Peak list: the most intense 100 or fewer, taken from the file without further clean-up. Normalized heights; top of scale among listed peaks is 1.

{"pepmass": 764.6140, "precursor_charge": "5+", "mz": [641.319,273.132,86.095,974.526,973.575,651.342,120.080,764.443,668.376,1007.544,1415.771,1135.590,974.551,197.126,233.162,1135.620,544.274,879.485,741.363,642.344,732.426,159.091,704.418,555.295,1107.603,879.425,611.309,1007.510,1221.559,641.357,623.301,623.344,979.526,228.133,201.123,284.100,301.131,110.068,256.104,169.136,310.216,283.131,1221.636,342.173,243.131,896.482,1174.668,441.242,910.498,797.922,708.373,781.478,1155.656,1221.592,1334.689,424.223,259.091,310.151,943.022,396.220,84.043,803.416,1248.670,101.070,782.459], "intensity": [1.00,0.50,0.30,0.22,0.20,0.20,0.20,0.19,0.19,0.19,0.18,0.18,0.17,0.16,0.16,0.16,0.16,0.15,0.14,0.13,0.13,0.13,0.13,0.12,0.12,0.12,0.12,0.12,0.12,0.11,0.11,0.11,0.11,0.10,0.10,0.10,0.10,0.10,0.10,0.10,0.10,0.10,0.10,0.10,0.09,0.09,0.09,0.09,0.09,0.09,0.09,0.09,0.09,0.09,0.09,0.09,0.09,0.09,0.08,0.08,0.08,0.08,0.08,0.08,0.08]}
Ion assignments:
imm L/I: 86.095
imm Q: 101.070
imm F: 120.080
b3: 228.133
internal-PVI: 310.216
b5-NH3: 424.223
b5: 441.242
y6: 544.274
b6: 555.295
y13²⁺: 611.309
y7: 641.319
b7-NH3: 651.342
b7: 668.376
y15²⁺: 741.363
y16²⁺: 797.922
y9: 879.425
b10-H2O: 973.575
b10-NH3: 974.551
y13: 1221.592
y14: 1334.689
Ranked matches:
* LGGVNNILLPQGRPPVFQQPVIFLGADVTHPPAGDGK [0.90]
Precursor mass error: -7.7 ppm
Share of listed intensity explained: 40%
Source protein: Protein argonaute-2 (AGO2, Q9UKV8)
Residues: 571-607
Order not fixed by the main ion series: L1-G3, V4-N5, L8-V21, G25-V28, T29-H30, P32-K37

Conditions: Source organism: Homo sapiens. The peptides result from digestion with trypsin. Acquisition was done on TripleTOF 5600.